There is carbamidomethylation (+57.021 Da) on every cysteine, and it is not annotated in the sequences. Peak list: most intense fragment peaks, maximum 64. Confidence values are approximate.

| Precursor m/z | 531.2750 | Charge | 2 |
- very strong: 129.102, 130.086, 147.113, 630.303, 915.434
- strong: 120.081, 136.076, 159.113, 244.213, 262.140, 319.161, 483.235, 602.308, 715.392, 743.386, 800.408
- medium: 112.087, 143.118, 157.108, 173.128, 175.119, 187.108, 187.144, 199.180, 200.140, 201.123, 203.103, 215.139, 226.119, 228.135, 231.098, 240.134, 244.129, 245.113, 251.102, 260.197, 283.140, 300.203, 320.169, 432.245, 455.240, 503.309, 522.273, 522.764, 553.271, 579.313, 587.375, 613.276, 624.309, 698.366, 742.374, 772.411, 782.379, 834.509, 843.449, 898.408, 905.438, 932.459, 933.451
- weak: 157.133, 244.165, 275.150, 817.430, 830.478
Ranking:
- RYYFLGDK - 0.99
PTMs: none
Explained intensity: 71%
Bonds covered: 7 of 7
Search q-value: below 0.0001
Protein: Myosin heavy chain (EHI_110180, C4LU72)
Taxon: Entamoeba histolytica
Observed mass: 1060.535 Da
Residues whose order the peaks leave open: none
Peak labels: y1 = 147.113 | y2 = 262.140 | y3 = 319.161 | y4 = 432.245 | y5 = 579.313 | y6 = 742.374 | y7 = 905.438 | b2 = 320.169 | b3 = 483.235 | b4 = 630.303 | b5 = 743.386 | b6 = 800.408 | b7 = 915.434 | y1-H2O = 129.102 | y1-NH3 = 130.086 | y2-H2O = 244.129 | y2-NH3 = 245.113 | b4-NH3 = 613.276 | b7-NH3 = 898.408 | a3 = 455.240 | a4 = 602.308 | a5 = 715.392 | a6 = 772.411 | prec-H2O²⁺ = 522.273 | prec-NH3²⁺ = 522.764 | immonium R-NH3 = 112.087 | immonium F = 120.081 | immonium Y = 136.076

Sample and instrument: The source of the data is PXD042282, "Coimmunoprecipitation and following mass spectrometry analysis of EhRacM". Species sampled: Entamoeba histolytica HM-1:IMSS. Sample details: strain: HM-1:IMSS; material: trophozoites; genotype: HA-EhRacM overexpression; treatment: DSP crosslinking; medium: BIS medium; extract: anti-HA co-immunoprecipitation eluate. Digestion was done with trypsin. Spectra were acquired on Orbitrap Fusion Lumos.